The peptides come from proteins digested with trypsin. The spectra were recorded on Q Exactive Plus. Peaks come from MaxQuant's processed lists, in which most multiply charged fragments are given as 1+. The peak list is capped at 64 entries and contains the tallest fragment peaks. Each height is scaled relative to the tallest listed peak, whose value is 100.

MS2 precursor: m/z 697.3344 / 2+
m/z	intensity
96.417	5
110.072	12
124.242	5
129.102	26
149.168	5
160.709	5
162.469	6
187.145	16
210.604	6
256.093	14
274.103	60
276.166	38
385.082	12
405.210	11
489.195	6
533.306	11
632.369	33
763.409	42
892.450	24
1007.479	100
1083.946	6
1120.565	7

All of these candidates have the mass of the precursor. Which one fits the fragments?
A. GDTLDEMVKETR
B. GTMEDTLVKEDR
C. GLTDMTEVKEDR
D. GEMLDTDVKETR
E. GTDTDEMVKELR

Result: A, GDTLDEMVKETR.

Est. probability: 0.99
Fragment assignments: 256.093 = b3-H2O, 274.103 = b3, 276.166 = y2, 405.210 = y3, 533.306 = y4, 632.369 = y5, 763.409 = y6, 892.450 = y7, 1007.479 = y8, 1120.565 = y9